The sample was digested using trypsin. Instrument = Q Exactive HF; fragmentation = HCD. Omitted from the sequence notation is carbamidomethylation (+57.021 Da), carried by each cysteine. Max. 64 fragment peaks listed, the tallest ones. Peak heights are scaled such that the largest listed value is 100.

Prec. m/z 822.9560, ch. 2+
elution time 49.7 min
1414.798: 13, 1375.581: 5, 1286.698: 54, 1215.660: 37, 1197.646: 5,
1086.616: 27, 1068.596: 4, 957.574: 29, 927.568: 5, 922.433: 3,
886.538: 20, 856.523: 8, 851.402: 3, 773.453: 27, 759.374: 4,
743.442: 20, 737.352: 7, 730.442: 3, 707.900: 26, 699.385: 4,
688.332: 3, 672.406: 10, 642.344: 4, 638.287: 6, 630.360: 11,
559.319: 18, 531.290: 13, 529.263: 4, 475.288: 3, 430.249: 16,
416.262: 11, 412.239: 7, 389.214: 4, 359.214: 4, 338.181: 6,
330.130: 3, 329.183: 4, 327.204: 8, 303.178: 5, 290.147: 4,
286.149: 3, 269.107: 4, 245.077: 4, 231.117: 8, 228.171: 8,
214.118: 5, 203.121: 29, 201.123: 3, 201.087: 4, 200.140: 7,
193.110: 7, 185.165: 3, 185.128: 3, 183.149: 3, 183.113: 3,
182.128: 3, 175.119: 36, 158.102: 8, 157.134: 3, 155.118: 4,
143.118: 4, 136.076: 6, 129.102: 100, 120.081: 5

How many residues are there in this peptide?
Length: 15 residues.

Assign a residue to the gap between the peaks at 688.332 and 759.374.
The gap is 71.042, which matches alanine (A), residue mass 71.037.

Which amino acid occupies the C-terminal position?
Arginine, i.e. R.

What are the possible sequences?
MVKAEEALTLGLVDR
Confidence in the match: firm, 99%

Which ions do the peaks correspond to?
1286.698 [y12], 1215.660 [y11], 175.119 [y1], 957.574 [y9], 203.121 [a2], 1086.616 [y10], 773.453 [y7], 707.900 [y13^2+], 886.538 [y8], 559.319 [y5], 430.249 [b4], 1414.798 [y13], 672.406 [y6], 228.171 [int VK], 231.117 [b2], 200.140 [int KA], 412.239 [b4-H2O], 1197.646 [y11-H2O], 329.183 [int KAE], 359.214 [b3], 389.214 [y3], 201.087 [int AE], 290.147 [y2], 759.374 [b7], 699.385 [y13-NH3^2+], 157.134 [int AL-CO], 185.128 [int AL], 688.332 [b6], 330.130 [int AEE]
Likely also present: HTGDNLVGGAGSGGDDEAILVDLQR (3+, m/z 822.74): 303.178 [y2], 416.262 [y3], 531.290 [y4], 630.360 [y5], 638.287 [b6], 743.442 [y6], 851.402 [b9], 856.523 [y7], 922.433 [b10], 927.568 [y8]